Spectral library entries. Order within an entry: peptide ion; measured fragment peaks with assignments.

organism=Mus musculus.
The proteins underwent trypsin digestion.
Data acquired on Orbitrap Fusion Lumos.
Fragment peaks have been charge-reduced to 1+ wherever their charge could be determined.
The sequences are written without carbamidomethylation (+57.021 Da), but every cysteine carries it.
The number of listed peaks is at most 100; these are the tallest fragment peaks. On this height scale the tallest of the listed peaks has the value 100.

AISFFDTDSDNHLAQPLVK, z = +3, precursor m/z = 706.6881
```text
- 156.076 [1]
- 157.134 [29] a2
- 159.092 [1]
- 175.120 [4]
- 183.149 [2]
- 185.129 [16] b2
- 189.069 [2]
- 198.088 [1]
- 199.145 [1]
- 201.124 [1]
- 206.097 [2]
- 207.113 [10]
- 211.144 [2]
- 217.138 [1]
- 226.119 [7]
- 227.140 [2]
- 235.109 [5]
- 246.182 [3] y2
- 254.151 [2] b3-H2O
- 258.091 [2]
- 271.148 [2]
- 272.161 [3] b3
- 274.188 [2]
- 276.102 [3]
- 295.143 [2]
- 311.173 [1]
- 316.169 [2]
- 329.130 [2]
- 329.183 [3]
- 339.204 [6] internal-QPL
- 347.141 [2]
- 358.178 [1]
- 373.258 [2]
- 389.182 [2]
- 415.207 [1]
- 432.230 [2]
- 438.274 [2] internal-QPLV
- 442.213 [3]
- 444.295 [4]
- 456.320 [11] y4
- 460.225 [3]
- 476.803 [14]
- 515.332 [13]
- 564.312 [1]
- 567.354 [1] y5-NH3
- 614.298 [1]
- 614.400 [16]
- 655.416 [5] y6
- 697.823 [2]
- 727.484 [19]
- 766.345 [1]
- 768.503 [3] y7
- 841.911 [1] y15-NH3²⁺
- 855.544 [10]
- 905.555 [2] y8
- 932.327 [1]
- 935.573 [5]
- 952.596 [100]
- 959.450 [1]
- 982.430 [2]
- 1019.601 [1] y9
- 1021.619 [6]
- 1039.629 [17]
- 1045.417 [1]
- 1078.636 [7]
- 1096.649 [45]
- 1097.449 [2]
- 1134.649 [1]
- 1210.675 [2]
- 1221.659 [5] y11
- 1227.689 [23]
- 1244.513 [3]
- 1245.540 [1]
- 1279.535 [2]
- 1336.691 [3] y12
- 1350.556 [2] b12
- 1391.607 [1]
- 1437.723 [2]
- 1437.738 [6] y13
- 1454.654 [1]
- 1478.623 [6]
- 1534.756 [2] y14-H2O
- 1552.763 [10] y14
- 1553.745 [2]
- 1699.831 [15] y15
- 1846.901 [4] y16
- 1915.922 [4] y17-H2O
- 1933.932 [12] y17
```
Assignment confidence: 0.99

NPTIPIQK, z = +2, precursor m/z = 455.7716
```text
- 101.071 [6] Imm-Q
- 104.016 [3]
- 104.053 [9]
- 110.071 [4]
- 115.021 [11]
- 115.087 [63]
- 120.081 [14]
- 129.066 [6]
- 129.102 [25] y1-H2O
- 130.086 [10] y1-NH3
- 136.076 [23]
- 143.016 [2]
- 143.082 [38]
- 143.118 [2]
- 145.061 [3]
- 147.113 [21] y1
- 156.077 [12]
- 160.043 [36]
- 161.027 [6]
- 171.048 [3]
- 171.113 [4]
- 173.056 [3]
- 175.119 [5]
- 176.020 [13]
- 178.054 [20]
- 181.098 [7]
- 183.150 [8]
- 184.109 [6] a2
- 186.087 [3]
- 187.108 [6]
- 187.144 [4]
- 192.015 [6]
- 193.098 [6]
- 195.077 [6] b2-NH3
- 197.129 [3]
- 199.108 [5]
- 200.104 [3]
- 210.026 [7]
- 210.088 [3]
- 211.145 [6]
- 212.103 [9] b2
- 215.103 [6]
- 217.138 [4]
- 219.150 [8]
- 222.124 [2]
- 226.157 [2]
- 235.119 [11]
- 240.135 [10]
- 242.151 [2]
- 243.158 [8] y4²⁺
- 244.065 [16]
- 244.167 [9]
- 253.130 [35]
- 257.162 [13] y2-H2O
- 258.146 [39] y2-NH3
- 262.058 [34]
- 275.172 [15] y2
- 276.157 [24]
- 278.115 [12]
- 279.099 [26]
- 294.030 [15]
- 322.178 [34]
- 329.147 [3]
- 336.121 [13]
- 339.204 [18]
- 357.213 [3]
- 375.225 [23]
- 381.223 [6]
- 388.256 [6] y3
- 392.185 [4]
- 393.142 [41]
- 398.752 [6] y7²⁺
- 402.250 [3]
- 438.746 [9]
- 447.189 [6]
- 464.214 [13]
- 468.282 [3] y4-NH3
- 485.309 [78] y4
- 490.253 [23]
- 492.212 [11]
- 494.309 [9]
- 504.176 [4]
- 505.266 [5]
- 522.184 [4]
- 549.284 [3]
- 593.251 [4]
- 598.394 [12] y5
- 600.313 [16]
- 602.323 [4]
- 604.334 [4]
- 607.392 [4]
- 621.254 [4]
- 653.317 [11]
- 664.312 [8]
- 699.442 [8] y6
- 710.338 [19]
- 747.383 [9]
- 767.359 [100]
- 811.379 [4]
- 838.396 [18]
```
Assignment confidence: 0.99